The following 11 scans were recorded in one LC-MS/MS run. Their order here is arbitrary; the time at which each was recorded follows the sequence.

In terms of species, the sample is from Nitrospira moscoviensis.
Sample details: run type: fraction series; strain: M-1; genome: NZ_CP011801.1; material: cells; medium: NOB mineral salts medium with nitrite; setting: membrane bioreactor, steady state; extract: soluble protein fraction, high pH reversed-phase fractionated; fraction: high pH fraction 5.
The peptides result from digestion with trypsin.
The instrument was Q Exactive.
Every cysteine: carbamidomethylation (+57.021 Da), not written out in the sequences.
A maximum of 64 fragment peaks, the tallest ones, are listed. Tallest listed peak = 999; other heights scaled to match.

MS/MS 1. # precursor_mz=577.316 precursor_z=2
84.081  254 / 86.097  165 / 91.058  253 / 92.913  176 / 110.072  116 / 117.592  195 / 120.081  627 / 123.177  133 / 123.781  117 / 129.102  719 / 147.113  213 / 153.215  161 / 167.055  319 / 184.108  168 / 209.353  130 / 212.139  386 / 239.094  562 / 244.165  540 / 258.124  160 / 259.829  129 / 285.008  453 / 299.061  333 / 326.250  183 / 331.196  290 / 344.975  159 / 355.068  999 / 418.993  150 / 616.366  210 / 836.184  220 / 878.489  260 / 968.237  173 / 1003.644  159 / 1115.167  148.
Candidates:
* M[Oxidation]KYVTLASPK - near certain, 99%
Annotated peaks:
imm(K-NH3) 84.081
imm(L/I) 86.097
y1-H2O 129.102
y1 147.113
b2-CH4SO 212.139
y2 244.165
b2-H2O 258.124
y3 331.196
y6 616.366
y8 878.489
Retention time: 23.1 min

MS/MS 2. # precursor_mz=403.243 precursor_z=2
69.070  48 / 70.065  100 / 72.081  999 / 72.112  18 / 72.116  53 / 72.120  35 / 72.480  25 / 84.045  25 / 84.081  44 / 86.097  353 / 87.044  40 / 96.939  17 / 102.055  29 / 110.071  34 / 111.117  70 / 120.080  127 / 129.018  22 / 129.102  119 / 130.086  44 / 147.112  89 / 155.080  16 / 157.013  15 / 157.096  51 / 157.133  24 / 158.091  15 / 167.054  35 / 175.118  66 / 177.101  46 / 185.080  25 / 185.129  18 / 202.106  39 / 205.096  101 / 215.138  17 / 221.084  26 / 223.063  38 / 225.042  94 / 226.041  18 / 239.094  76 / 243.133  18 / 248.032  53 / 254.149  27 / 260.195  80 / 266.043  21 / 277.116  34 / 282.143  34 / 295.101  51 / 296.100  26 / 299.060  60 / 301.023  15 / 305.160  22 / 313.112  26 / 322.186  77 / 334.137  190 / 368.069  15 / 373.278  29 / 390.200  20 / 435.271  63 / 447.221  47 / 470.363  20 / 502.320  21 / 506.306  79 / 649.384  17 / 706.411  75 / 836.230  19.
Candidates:
* VGFEILK - near certain, 99%
Annotated peaks:
imm(V) 72.081
imm(E-H2O) 84.045
imm(K-NH3) 84.081
imm(L/I) 86.097
imm(E) 102.055
imm(F) 120.080
a2 129.102
y1-NH3 130.086
y1 147.112
b2 157.096
int. GF-CO 177.101
int. GF 205.096
int. EI-CO 215.138
int. EI 243.133
y2 260.195
int. FE 277.116
int. GFE 334.137
y3 373.278
int. FEI 390.200
int. GFEI 447.221
y4 502.320
y5 649.384
y6 706.411
Retention time: 51.2 min

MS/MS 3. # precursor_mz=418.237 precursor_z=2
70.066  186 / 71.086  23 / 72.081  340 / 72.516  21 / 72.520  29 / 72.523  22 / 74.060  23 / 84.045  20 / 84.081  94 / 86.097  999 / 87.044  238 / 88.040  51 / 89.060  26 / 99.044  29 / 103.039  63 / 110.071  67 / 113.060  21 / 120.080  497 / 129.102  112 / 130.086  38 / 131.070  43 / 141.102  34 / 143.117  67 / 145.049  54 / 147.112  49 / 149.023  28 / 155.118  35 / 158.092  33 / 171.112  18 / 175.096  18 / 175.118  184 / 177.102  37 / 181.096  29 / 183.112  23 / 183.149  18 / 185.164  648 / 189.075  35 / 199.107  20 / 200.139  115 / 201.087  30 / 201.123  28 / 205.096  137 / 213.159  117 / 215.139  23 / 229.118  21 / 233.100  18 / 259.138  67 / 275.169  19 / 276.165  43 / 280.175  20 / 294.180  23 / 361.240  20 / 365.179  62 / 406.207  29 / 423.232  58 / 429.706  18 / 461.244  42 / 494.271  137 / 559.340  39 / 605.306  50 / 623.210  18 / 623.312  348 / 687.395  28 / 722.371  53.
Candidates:
* LVEAFTR - near certain, 99%
Annotated peaks:
imm(V) 72.081
imm(T) 74.060
imm(E-H2O) 84.045
imm(L/I) 86.097
imm(F) 120.080
y1-NH3 158.092
y1 175.118
a2 185.164
int. EA 201.087
int. VE-CO 201.123
b2 213.159
int. VE 229.118
y2-NH3 259.138
y2 276.165
y3-NH3 406.207
y3 423.232
y4 494.271
y5-H2O 605.306
y5 623.312
y6 722.371
Retention time: 31.1 min

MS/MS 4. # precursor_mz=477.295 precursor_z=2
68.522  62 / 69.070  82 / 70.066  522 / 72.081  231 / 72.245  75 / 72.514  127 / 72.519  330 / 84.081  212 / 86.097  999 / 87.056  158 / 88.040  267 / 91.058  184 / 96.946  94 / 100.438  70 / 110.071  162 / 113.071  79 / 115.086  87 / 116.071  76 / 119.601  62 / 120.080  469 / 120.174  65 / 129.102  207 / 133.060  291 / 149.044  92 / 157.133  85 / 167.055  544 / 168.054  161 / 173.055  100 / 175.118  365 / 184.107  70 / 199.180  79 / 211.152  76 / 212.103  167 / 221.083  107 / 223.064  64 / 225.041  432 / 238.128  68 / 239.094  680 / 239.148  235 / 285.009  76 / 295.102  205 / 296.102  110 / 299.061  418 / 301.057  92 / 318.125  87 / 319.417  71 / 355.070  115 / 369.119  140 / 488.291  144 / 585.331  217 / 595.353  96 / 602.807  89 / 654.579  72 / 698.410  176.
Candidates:
* VRLPEIAR - near certain, 99%
Annotated peaks:
imm(P) 70.066
imm(V) 72.081
imm(L/I) 86.097
y1 175.118
b2-NH3 239.148
y5 585.331
b5 595.353
y6 698.410
Retention time: 32.3 min

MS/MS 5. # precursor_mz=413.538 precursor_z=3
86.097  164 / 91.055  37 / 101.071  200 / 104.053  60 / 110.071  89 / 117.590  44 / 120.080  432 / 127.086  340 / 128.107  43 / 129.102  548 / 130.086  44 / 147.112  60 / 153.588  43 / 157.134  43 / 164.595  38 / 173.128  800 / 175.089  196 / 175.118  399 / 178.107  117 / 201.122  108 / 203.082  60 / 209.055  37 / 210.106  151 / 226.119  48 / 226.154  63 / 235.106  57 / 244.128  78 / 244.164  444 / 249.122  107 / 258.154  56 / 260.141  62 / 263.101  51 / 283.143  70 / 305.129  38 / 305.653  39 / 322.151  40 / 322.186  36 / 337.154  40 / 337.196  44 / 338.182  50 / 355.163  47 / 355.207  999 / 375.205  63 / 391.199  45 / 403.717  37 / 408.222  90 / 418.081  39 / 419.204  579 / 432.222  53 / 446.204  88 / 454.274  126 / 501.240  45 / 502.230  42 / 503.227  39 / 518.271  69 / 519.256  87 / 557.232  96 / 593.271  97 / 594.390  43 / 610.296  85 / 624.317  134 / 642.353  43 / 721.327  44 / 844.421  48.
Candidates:
* AMKDFQVPM[Oxidation]R - near certain, 99%
Annotated peaks:
imm(Q) 101.071
imm(M) 104.053
imm(F) 120.080
a2 175.089
y1 175.118
y3-CH4SO++ 178.107
b2 203.082
y3++ 210.106
y2-CH4SO 258.154
y2-NH3 305.129
y2 322.151
y3-CH4SO 355.207
y3 419.204
b4 446.204
y4-CH4SO 454.274
y4-NH3 501.240
y4 518.271
int. KDFQ 519.256
b5 593.271
b6 721.327
y7-CH4SO 844.421
Retention time: 33.3 min

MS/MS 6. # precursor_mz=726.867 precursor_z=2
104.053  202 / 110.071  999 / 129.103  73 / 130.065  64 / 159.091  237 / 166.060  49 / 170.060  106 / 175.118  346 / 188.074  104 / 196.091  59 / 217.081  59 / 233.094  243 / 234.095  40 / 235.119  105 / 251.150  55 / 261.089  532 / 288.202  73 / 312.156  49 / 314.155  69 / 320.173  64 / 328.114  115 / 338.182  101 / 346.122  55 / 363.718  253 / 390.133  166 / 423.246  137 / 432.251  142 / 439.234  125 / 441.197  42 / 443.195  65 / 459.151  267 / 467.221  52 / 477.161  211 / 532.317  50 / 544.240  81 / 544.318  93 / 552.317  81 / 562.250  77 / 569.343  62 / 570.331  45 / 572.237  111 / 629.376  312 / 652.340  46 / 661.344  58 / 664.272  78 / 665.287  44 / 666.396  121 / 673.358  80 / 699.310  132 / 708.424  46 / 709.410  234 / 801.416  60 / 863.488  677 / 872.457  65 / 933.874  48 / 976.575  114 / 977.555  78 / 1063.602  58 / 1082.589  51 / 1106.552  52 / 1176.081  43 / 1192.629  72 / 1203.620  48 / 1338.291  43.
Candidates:
* MEESIHPPMIIR - near certain, 99%
Annotated peaks:
imm(M) 104.053
imm(H) 110.071
y1 175.118
int. ES 217.081
a2 233.094
int. HP 235.119
int. IH 251.150
b2 261.089
y2 288.202
int. SIH-H2O 320.173
int. EES-H2O 328.114
int. SIH 338.182
int. EES 346.122
y6++ 363.718
b3 390.133
y7++ 432.251
int. PPMI 439.234
b4-H2O 459.151
int. ESIH 467.221
b4 477.161
y4 532.317
int. PPMII 552.317
b5-H2O 572.237
y5 629.376
y11-H2O++ 652.340
y11++ 661.344
y6-NH3 709.410
y7 863.488
y8 976.575
y9 1063.602
y10 1192.629
Further peaks fit a co-eluting peptide: WGGSAEAGHASSPLAQEAGQLR [z=3] - y5 544.318, y6 673.358, y7 801.416, y8 872.457, y10 1082.589
Retention time: 51.6 min

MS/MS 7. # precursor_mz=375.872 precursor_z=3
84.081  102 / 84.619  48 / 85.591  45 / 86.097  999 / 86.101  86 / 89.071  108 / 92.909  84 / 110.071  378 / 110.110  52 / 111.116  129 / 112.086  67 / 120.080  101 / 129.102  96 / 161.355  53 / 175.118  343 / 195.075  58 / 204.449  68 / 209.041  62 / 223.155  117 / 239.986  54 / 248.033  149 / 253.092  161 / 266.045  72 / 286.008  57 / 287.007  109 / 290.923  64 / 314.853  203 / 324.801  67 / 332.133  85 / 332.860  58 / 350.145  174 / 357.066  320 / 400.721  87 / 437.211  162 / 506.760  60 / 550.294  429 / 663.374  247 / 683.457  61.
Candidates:
* LPDHILFDR - near certain, 99%
Annotated peaks:
imm(L/I) 86.097
imm(H) 110.071
imm(R-NH3) 112.086
imm(F) 120.080
y1 175.118
int. DH 253.092
int. PDH 350.145
y6++ 400.721
y3 437.211
y8++ 506.760
y4 550.294
y5 663.374
Retention time: 50.9 min

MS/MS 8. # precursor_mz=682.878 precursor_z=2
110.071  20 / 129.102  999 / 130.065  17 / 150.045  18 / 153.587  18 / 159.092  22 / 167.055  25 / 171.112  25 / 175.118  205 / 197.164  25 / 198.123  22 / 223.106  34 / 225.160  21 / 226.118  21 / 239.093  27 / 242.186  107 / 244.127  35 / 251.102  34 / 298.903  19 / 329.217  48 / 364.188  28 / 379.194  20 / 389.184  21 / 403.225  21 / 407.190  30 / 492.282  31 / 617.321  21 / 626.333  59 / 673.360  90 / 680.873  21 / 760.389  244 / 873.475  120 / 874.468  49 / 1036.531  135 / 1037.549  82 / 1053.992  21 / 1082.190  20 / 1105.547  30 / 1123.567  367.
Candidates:
* LKSYLSGNVLDR - near certain, 99%
Annotated peaks:
y1 175.118
int. SY-CO 223.106
b2-NH3 225.160
b2 242.186
int. SY 251.102
b3 329.217
int. SYL 364.188
int. KSY 379.194
y3 403.225
b4 492.282
y11-H2O++ 617.321
y11++ 626.333
y6 673.360
y7 760.389
y8 873.475
y9 1036.531
y10-H2O 1105.547
y10 1123.567
Retention time: 44.8 min

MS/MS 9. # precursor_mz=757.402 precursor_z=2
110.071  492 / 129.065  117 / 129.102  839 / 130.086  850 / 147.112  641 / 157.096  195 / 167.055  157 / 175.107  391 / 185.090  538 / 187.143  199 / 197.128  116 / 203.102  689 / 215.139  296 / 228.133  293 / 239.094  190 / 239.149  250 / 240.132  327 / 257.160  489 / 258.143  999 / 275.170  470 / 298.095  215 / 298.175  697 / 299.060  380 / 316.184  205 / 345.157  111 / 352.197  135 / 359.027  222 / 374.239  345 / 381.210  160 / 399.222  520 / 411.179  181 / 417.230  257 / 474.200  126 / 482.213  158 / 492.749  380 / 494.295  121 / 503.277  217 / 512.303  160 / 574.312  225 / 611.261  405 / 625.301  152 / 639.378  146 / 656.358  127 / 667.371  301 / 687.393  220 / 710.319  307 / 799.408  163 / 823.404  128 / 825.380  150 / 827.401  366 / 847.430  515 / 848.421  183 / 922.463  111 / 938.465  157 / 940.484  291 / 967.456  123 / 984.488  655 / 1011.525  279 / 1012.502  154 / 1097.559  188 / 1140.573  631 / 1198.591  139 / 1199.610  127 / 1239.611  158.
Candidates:
* TTLTLHCIAEVQK - near certain, 99%
Annotated peaks:
imm(H) 110.071
y1-H2O 129.102
y1-NH3 130.086
y1 147.112
a2 175.107
b2-H2O 185.090
int. TL-CO 187.143
int. TL-H2O 197.128
b2 203.102
int. TL 215.139
int. VQ 228.133
y2-H2O 257.160
y2-NH3 258.143
y2 275.170
int. HC 298.095
b3-H2O 298.175
b3 316.184
int. CIA 345.157
int. TLH 352.197
y3 374.239
b4-H2O 399.222
int. LHC 411.179
b4 417.230
int. CIAE 474.200
int. HCIA 482.213
y8++ 492.749
y4 503.277
b5-H2O 512.303
y5 574.312
a6 639.378
y11++ 656.358
b6 667.371
y6 687.393
a7 799.408
b7 827.401
y7 847.430
b8-H2O 922.463
b8 940.484
y8-NH3 967.456
y8 984.488
b9 1011.525
y9 1097.559
b10 1140.573
b11 1239.611
Retention time: 44.5 min

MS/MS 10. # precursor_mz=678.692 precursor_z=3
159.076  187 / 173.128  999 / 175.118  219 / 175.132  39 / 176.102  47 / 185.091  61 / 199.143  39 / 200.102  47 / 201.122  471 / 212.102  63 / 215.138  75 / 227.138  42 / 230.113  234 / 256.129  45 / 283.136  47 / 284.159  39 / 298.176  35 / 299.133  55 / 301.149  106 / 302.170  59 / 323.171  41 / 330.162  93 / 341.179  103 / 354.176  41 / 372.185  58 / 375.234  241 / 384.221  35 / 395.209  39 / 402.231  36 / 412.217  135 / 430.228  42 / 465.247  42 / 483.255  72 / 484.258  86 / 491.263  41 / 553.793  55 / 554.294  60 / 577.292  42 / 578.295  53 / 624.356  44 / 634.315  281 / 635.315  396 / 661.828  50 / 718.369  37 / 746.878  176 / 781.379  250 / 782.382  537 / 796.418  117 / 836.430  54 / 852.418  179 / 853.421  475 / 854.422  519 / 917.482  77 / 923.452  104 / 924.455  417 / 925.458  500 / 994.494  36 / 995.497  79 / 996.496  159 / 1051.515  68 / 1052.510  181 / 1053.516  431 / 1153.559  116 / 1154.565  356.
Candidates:
* SIEIVGITDRNPDAAGLHR - near certain, 99%
Annotated peaks:
a2 173.128
y1 175.118
int. AAG 200.102
b2 201.122
a3 302.170
b3 330.162
y10++ 553.793
y10++ 13C 554.294
y6 624.356
y12++ 661.828
y13++ 718.369
y14++ 746.878
y15++ 796.418
y8 836.430
y17++ 917.482
Retention time: 53.2 min

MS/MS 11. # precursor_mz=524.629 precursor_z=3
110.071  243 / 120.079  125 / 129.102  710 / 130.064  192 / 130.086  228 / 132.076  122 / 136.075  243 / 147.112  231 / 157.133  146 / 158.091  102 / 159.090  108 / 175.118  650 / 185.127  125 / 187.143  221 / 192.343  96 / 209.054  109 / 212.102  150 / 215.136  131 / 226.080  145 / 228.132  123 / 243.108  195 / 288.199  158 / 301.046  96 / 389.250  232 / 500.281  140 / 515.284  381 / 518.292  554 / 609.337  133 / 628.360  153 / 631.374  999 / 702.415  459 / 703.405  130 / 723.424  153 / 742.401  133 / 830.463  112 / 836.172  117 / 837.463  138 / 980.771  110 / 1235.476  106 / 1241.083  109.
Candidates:
* IKDSAINQALETIR - near certain, 98%
Annotated peaks:
int. AI-CO 157.133
y1-NH3 158.091
y1 175.118
int. AI 185.127
int. TI-CO 187.143
int. TI 215.136
int. IN 228.132
int. NQ 243.108
y2 288.199
y3 389.250
y4-H2O 500.281
b5 515.284
y4 518.292
b6 628.360
y5 631.374
y6 702.415
b7 742.401
y7 830.463
Retention time: 57.1 min